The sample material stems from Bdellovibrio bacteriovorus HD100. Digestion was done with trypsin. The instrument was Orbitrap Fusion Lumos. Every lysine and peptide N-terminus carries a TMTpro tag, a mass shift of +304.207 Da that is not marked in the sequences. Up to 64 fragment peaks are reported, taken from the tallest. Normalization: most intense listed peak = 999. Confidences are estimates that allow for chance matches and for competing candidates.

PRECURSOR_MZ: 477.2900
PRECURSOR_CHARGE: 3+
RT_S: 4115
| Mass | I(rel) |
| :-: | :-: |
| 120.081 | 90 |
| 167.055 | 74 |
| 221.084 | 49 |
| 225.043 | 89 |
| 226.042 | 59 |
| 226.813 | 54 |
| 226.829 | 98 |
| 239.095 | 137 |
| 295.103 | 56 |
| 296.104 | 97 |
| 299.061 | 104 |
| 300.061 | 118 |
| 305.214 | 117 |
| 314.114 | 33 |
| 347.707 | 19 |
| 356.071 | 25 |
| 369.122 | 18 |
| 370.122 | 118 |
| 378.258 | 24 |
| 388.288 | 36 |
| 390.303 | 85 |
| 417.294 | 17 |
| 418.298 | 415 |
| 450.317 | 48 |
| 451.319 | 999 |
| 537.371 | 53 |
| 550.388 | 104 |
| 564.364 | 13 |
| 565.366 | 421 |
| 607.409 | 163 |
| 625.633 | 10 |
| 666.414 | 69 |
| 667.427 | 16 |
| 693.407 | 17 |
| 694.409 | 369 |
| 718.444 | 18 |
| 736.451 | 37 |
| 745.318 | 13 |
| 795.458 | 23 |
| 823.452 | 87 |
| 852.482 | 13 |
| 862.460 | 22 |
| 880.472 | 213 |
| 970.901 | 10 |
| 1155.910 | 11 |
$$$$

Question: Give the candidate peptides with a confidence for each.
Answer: LFEEGVK
Certainty: almost certain
Also possible: none in contention

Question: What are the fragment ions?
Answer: 120.081: imm(F); 305.214: tag ion; 390.303: a1; 418.298: b1; 451.319: y1; 537.371: a2; 550.388: y2; 565.366: b2; 607.409: y3; 666.414: a3; 694.409: b3; 718.444: y4-H2O; 736.451: y4; 795.458: a4; 823.452: b4; 852.482: a5; 862.460: b5-H2O; 880.472: b5

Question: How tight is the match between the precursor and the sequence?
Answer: Theoretical m/z 477.2897; mass error +0.6 ppm.

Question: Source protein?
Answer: Exodeoxyribonuclease 7 small subunit (xseB, Q6MR96), residues 30 to 36.

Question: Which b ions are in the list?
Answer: b1, b2, b3, b4 and b5.

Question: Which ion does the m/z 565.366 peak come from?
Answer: The identity of the m/z 565.366 peak is b2: the first 2 residues (LF), charge 1+.